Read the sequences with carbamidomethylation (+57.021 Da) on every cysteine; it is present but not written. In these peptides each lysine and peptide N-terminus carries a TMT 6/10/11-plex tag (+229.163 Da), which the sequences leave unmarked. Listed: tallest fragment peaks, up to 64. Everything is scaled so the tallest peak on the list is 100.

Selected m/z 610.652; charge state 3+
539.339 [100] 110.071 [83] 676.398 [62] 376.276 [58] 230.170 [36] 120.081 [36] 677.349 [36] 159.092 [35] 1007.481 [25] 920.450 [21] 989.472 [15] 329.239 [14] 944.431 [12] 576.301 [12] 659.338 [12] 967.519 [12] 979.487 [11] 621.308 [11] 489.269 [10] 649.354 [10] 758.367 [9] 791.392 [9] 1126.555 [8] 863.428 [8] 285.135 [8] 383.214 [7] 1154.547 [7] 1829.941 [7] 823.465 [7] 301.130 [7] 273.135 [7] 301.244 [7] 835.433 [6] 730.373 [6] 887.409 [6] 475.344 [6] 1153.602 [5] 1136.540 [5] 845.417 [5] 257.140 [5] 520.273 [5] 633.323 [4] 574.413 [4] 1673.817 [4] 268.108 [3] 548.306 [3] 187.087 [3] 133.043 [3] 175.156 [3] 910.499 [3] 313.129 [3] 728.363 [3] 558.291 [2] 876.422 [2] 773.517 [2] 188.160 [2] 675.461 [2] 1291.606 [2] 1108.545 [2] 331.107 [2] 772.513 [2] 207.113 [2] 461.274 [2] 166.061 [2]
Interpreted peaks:
mz,ion
376.276,y1
539.339,y2
676.398,y3
823.465,y4
910.499,y5
967.519,y6
1153.602,y7
329.239,b1
489.269,b2
576.301,b3
677.349,b4
863.428,b5
920.450,b6
1007.481,b7
1154.547,b8
1291.606,b9
558.291,b3-H2O
659.338,b4-H2O
845.417,b5-H2O
989.472,b7-H2O
1136.540,b8-H2O
301.244,a1
461.274,a2
548.306,a3
649.354,a4
835.433,a5
979.487,a7
1126.555,a8
1829.941,parent
257.140,FH-CO internal
273.135,HY-CO internal
285.135,FH internal
301.130,HY internal
110.071,Imm-H
120.081,Imm-F
133.043,Imm-C(cam)
159.092,Imm-W
230.170,intact tag
Best candidate: VCSTWGSFHYK
Posterior probability: 99%
Other contenders: none
Molecular formula: C79[13C]8H126N18[15N]2O21S; Share of listed intensity explained: 86%; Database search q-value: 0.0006; Protein: Mucin-5AC (MUC5AC, P98088); Residues the ladder does not order: none

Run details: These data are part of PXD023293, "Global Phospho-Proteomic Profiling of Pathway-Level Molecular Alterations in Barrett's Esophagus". The origin of the sample is Homo sapiens. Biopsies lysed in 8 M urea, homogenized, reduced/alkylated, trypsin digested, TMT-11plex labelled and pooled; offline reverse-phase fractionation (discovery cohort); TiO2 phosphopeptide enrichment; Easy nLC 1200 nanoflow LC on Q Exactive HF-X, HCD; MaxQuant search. The peptides result from digestion with trypsin. Measurements were performed with Q Exactive HF-X as the instrument. Multiply charged fragments may be listed at their singly charged m/z, since the data were charge-deconvoluted.